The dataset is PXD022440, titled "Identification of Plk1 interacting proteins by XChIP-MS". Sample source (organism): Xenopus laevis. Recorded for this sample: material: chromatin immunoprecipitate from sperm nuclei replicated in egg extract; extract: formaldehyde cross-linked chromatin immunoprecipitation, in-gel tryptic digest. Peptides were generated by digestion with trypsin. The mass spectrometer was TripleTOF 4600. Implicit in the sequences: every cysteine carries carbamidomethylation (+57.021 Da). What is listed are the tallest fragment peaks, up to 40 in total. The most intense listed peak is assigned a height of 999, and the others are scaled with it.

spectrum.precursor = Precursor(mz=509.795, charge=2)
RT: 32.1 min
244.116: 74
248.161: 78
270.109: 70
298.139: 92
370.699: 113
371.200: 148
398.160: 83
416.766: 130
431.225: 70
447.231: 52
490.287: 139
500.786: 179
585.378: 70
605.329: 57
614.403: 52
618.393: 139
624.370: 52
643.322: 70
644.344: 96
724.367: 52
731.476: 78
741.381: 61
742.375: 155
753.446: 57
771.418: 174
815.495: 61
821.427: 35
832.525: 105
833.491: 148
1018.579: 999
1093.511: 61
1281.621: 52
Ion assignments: 248.161 (y2 +TK), 490.287 (y4 +LE), 618.393 (y5 +K), 731.476 (y6 +L), 832.525 (y7 +T), 416.766 (y7(2+)), 771.418 (b7), 815.495 (y7-17), 270.109 (b3-18), 624.370 (b6-18), 500.786 (parent-18(2+))
Candidate: GETLKLETK, 99%
PTMs: none; Formula: C44H79N11O16; Calculated mass: 1017.5706 Da; Explained intensity: 32%; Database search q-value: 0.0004; Neutral mass: 1017.575 Da